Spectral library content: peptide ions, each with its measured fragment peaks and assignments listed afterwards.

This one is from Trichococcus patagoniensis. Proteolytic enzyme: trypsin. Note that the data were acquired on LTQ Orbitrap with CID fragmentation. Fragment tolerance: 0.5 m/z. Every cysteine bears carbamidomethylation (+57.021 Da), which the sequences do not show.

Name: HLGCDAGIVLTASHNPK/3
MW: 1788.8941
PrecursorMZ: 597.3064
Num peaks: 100
186.88 4
191.02 19
208.15 6
213.63 5
232.49 12
234.77 15
243.77 6
250.75 20
260.18 5
261.89 100
262.53 8
282.71 7
309.46 12
320.37 4
327.21 10
333.36 7
340.93 5
352.15 24
365.86 5
377.45 10
401.14 17
408.24 11
420.56 10
429.00 4
444.23 7
456.17 6
461.95 10 b9 2+
465.18 5
466.08 13
469.68 41
475.82 6
482.45 9
490.54 44
505.54 14
508.26 15
508.96 6
512.07 38
514.91 18
524.95 18
531.93 13
532.96 11
533.99 9
534.88 12
535.94 16
551.32 4
552.30 5
553.22 3
556.61 8
562.54 8
566.70 25
567.56 8
568.92 46 y11 2+
578.58 52
579.43 93
580.24 32
581.06 10
583.00 18 b5
584.06 41
635.93 8
644.26 6
653.10 18 y6
653.95 8 y6 M+1
674.37 19
680.69 11
693.06 9 b7-H2O
698.37 18
701.24 15
702.60 6
711.04 16 b7
748.69 9
752.41 20
754.47 18
760.67 34
761.37 12
764.18 21
768.74 10
770.54 19 y15 2+
771.19 18
775.45 10
777.39 27
792.27 9
823.05 23
824.20 76 b8
825.01 17 b8 M+1
825.75 6
826.59 17
827.44 13
849.35 12
851.66 4
867.59 17
868.47 16
896.29 8
902.57 17
921.92 7
923.04 12
923.73 15
924.66 8
966.74 39
1096.34 6
1141.06 4
Chance of being right: 99%

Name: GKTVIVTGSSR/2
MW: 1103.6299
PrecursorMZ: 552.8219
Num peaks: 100
167.95 3
186.07 7 b2
203.20 4
221.07 4
223.32 2
225.07 8
231.92 3
269.24 18 b3-H2O
276.82 4
292.92 3
311.58 5
324.40 4
343.32 4
355.60 2
368.08 10 b4-H2O
386.22 21 b4
406.38 8 y4
416.44 7
417.82 4
432.30 4
434.71 2
443.07 4
447.96 3
452.64 3
453.41 4
464.11 7
465.05 7
469.75 9
471.39 4
479.39 9
480.57 8
481.30 7 b5-H2O
486.88 9
490.78 3
492.00 3
497.82 8
499.41 17 b5
500.20 4
504.46 2
507.42 32 y5
512.70 6
513.49 4
516.93 11
518.71 5
519.37 3
520.79 5
524.42 4
526.39 4
530.90 7
532.80 13
534.18 38
535.05 13
535.99 5
540.78 20
543.38 27
544.00 57 prec-H2O 2+
556.35 6
570.64 3
580.56 2
587.74 4
588.57 5
589.41 7
598.43 24 b6
600.58 4
605.71 22
606.44 53 y6
619.02 18
625.82 14
635.60 4
649.33 3
659.76 16
668.93 9
676.63 7
680.60 6
681.35 3
685.70 4
687.25 3
696.72 7
699.33 7 b7
701.53 4
710.91 4
719.24 64 y7
720.57 8
722.65 4
758.33 4
784.49 5
786.59 3
792.29 5
812.34 5
818.21 32 y8
864.68 2
872.28 3
873.19 3
893.84 5
901.38 25
902.11 3
919.34 100 y9
920.34 5 y9 M+1
959.02 5
959.91 2
Chance of being right: 99%

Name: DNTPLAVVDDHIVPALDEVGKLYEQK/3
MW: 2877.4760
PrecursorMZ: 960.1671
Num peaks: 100
436.05 2
507.82 4
516.46 2
547.40 3
593.64 4
594.59 5
595.37 3
622.20 4
661.73 3
680.30 3 y5
686.15 4
693.34 8 b7-H2O
694.21 5 b7-H2O M+1
701.79 2
711.42 6 b7
745.43 8 y13 2+
777.74 3
794.93 5 y14 2+
811.77 4
818.16 2
826.89 3
836.34 6
844.31 3
850.10 100 y23 3+
850.78 26
851.57 5
852.25 3
853.46 4
858.66 3
873.32 2
878.04 24 y24-H2O 3+
881.81 7
883.79 18 y24 3+
884.95 3
894.45 4
900.12 5
915.88 7
920.00 9 y16 2+
920.72 7
921.94 4
932.45 4
933.46 4
940.53 5
943.32 3
948.23 9
949.75 6
971.12 4
977.73 5 y17 2+
978.59 2
979.64 5
1023.38 3
1027.11 3
1028.04 3
1035.30 7
1036.17 4
1075.64 6
1080.71 3
1084.55 30 y19 2+
1085.30 16
1093.79 2
1125.37 5
1126.10 5
1134.02 20 y20 2+
1134.71 20
1160.38 3
1164.69 5
1167.14 3
1169.60 22 y21 2+
1170.42 13
1175.61 3
1204.76 3
1208.85 3
1226.37 5 y22 2+
1232.11 3
1238.17 3 b23 2+
1265.98 7
1266.59 2
1268.84 3
1274.42 18
1275.03 75 y23 2+
1275.93 5
1277.24 4
1288.57 3
1290.88 7
1302.70 15 b24 2+
1303.57 4
1310.22 2
1367.35 3
1388.65 7
1389.57 17 b13
1390.43 5 b13 M+1
1391.29 5
1413.57 2
1456.69 3
1489.70 5 y13
1491.22 5
1534.59 3
1588.40 3
1685.44 5
1839.09 3 y16
Chance of being right: 99%